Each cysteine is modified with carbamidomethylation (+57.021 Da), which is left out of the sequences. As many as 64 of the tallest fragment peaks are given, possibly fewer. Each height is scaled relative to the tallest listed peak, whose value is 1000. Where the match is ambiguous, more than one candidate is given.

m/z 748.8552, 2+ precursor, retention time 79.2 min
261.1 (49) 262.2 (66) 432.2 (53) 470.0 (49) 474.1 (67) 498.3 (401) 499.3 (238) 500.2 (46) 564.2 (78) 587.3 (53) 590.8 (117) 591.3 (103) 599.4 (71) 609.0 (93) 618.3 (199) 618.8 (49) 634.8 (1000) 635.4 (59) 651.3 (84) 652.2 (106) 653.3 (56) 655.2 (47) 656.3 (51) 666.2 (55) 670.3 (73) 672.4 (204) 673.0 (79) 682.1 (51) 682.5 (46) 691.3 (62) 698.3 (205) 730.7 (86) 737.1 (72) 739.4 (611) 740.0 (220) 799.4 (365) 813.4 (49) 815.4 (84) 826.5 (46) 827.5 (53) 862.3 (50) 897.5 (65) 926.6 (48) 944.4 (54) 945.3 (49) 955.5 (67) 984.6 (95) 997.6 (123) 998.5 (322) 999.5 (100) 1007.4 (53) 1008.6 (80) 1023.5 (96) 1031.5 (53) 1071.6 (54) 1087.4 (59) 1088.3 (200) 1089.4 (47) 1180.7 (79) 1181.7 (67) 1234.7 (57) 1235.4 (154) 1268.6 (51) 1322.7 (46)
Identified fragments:
ion	m/z
y2 +DK	262.2
y4 +PD	474.1
y5 +L	587.3
y7 +PD	799.4
y9 +GV	955.5
y12 +PDT	1268.6
y12++	634.8
y13++ +I	691.3
b6	599.4
b7 +V	698.3
b10 +PDL	1023.5
b12 +PD	1235.4
p-H2O++	739.4
Rank 1: DIPDTGVPDLPDDK - confident
Modified residues: none | Calculated mass: 1495.7042 Da | Precursor error: -5.6 ppm | Matched intensity: 38% | Protein: IPT/TIG domain-containing protein (AB1Y20_017818, A0AB34JN64) | Residues: 614-627 | Precursor neutral mass: 1495.696 Da

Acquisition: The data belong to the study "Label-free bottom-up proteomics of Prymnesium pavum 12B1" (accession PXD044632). The sample analysed here came from Prymnesium parvum. Experimental condition: strain: 12B1; material: lyophilized cell pellet; extract: tryptic peptides (urea/SDS lysate). The digesting enzyme was trypsin. Instrument and fragmentation method: Orbitrap Fusion, CID. Fragment masses are of low resolution, good to about 0.5 m/z.